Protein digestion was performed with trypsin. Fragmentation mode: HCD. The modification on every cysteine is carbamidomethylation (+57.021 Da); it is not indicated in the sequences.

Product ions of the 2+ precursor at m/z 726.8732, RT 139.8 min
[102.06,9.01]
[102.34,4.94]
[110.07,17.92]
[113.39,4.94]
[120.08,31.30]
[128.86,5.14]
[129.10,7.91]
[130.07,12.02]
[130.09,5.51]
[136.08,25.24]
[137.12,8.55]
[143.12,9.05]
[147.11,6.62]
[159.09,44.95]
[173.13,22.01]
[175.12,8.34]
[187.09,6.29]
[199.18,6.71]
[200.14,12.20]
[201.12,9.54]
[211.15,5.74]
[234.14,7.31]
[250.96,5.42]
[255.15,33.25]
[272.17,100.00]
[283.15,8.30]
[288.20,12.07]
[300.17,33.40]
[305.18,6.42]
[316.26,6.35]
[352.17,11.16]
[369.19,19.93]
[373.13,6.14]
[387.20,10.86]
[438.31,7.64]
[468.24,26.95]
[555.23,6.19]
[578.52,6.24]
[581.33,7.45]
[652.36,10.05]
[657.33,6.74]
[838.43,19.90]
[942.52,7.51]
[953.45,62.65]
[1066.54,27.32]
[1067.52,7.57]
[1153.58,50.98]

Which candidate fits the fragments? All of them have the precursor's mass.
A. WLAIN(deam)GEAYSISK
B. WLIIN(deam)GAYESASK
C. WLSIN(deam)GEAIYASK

Best fit: C
b and y ion matches: 4 for A, 5 for B and 12 for C.

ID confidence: 0.99
Ion assignments: imm E at 102.06, y1-H2O at 129.10, y1-NH3 at 130.09, imm Y at 136.08, y1 at 147.11, imm W at 159.09, internal LS-CO at 173.13, internal LS at 201.12, y2 at 234.14, a2 at 272.17, b2 at 300.17, y3 at 305.18, b3-H2O at 369.19, internal N(deam)GEA at 373.13, b3 at 387.20, y4 at 468.24, y5 at 581.33, y6 at 652.36, y8 at 838.43, y9 at 953.45, y10 at 1066.54, y11 at 1153.58